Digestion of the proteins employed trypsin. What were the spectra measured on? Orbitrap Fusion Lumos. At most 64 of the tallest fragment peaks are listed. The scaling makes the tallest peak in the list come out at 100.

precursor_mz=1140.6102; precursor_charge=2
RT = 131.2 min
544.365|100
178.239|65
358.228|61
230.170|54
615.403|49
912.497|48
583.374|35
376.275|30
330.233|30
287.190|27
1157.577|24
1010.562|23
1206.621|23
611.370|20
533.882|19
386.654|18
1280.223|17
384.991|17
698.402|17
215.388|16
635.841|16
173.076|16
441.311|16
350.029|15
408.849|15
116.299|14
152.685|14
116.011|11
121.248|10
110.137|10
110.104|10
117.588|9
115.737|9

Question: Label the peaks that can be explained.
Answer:
376.275: y1 +K(tmt)
544.365: y3 +PA
615.403: y4 +A
1010.562: y7 +TYM
287.190: b1 +(tmt)-G
358.228: b2 +A
611.370: b5 +PGV
698.402: b6 +S
912.497: b8 +VD
1157.577: b10 +MN
330.233: a2
583.374: a5
230.170: tag ion

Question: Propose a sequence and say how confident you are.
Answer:
1. (tmt)-GAPGVSVDMNITYMAPAK(tmt)	0.99

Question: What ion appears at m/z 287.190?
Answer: For m/z 287.190, the assignment is b1: the first residue (G), charge 1+.

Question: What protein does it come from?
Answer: Thioesterase domain-containing protein (ACOT13, A0ABI7ZDU6), residues 78 to 95.

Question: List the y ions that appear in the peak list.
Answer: y1, y3, y4 and y7.

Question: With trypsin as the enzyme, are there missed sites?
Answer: No missed sites.